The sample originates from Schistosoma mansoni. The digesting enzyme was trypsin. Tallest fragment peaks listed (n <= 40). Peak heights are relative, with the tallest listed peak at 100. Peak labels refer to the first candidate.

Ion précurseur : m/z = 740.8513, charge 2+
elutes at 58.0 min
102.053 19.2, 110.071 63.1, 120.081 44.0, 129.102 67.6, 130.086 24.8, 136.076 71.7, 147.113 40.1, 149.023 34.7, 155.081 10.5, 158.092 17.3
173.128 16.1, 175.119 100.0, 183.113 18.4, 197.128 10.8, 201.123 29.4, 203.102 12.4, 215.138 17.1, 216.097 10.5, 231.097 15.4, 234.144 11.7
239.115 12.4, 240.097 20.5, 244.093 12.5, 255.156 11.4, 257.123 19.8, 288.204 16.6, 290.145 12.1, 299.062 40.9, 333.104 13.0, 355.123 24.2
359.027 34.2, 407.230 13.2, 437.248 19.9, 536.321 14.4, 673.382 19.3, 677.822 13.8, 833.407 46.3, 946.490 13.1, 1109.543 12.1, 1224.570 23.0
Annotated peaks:
- y1, 175.12
- imm Y, 136.08
- imm H, 110.07
- y6, 833.41
- b3-NH3, 355.12
- y9, 1224.57
- b2-NH3, 240.10
- y3, 437.25
- b2, 257.12
- y5, 673.38
- y1-NH3, 158.09
- y4, 536.32
- y7, 946.49
- internal-QD, 244.09
- b2-H2O, 239.12
- y8, 1109.54
- internal-QD-CO, 216.10
Peptide call: QQDYIC(cam)HVYVR - 99%
PTMs: carbamidomethylation on C6
Calculated mass: 1479.6929 Da
Error: -3.3 ppm
Explained intensity: 49%
Backbone bonds with an ion: 8 of 10
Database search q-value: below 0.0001
Protein match: Putative snare protein ykt6 (G4VBI3)
Location: 61-71
Organism: Schistosoma mansoni
Observed mass: 1479.688 Da